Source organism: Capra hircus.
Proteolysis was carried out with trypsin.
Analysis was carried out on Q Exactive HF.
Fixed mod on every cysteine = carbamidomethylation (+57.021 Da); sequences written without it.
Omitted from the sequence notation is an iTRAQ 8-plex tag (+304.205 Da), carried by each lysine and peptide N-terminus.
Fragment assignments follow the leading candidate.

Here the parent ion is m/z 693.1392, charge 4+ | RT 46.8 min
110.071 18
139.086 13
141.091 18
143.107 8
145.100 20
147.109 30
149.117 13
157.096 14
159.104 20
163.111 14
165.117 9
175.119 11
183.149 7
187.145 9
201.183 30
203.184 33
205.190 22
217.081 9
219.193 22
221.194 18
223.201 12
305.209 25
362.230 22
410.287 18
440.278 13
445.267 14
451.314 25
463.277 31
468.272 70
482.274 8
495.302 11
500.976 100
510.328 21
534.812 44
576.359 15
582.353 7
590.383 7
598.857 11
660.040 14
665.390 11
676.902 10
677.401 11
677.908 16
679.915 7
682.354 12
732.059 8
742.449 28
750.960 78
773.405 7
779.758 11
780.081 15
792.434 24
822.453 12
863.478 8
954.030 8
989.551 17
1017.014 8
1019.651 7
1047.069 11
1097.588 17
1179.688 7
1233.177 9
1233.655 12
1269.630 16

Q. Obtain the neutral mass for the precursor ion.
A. The neutral mass is 2768.528 Da, from (m/z − 1.00728) × 4.

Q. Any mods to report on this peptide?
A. None to report.

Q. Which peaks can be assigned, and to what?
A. 451.314 (y1) | 410.287 (y4 2+) | 1019.651 (y6) | 510.328 (y6 2+) | 750.960 (y10 2+) | 500.976 (y10 3+) | 954.030 (y14 2+) | 989.551 (y15 2+) | 660.040 (y15 3+) | 1047.069 (y16 2+) | 1097.588 (y17 2+) | 732.059 (y17 3+) | 362.230 (b1) | 463.277 (b2) | 576.359 (b3) | 677.401 (b4) | 792.434 (b5) | 863.478 (b6) | 1269.630 (b10) | 590.383 (y2-NH3) | 742.449 (y10-NH3 2+) | 445.267 (b2-H2O) | 1017.014 (b17-NH3 2+) | 217.081 (TD internal) | 482.274 (DPLR internal) | 682.354 (PLRDAE internal) | 305.209 (intact tag)

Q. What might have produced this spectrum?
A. {"GTITDASGFDPLRDAEVLRK": "near certain"}

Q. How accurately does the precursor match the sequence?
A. The theoretical m/z is 693.1393, which gives an error of -0.2 ppm.

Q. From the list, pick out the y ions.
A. y1, y4, y6, y10, y14, y15, y16 and y17.

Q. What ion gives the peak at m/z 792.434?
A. What appears at m/z 792.434 is b5, namely the first 5 residues (GTITD), charge 1+.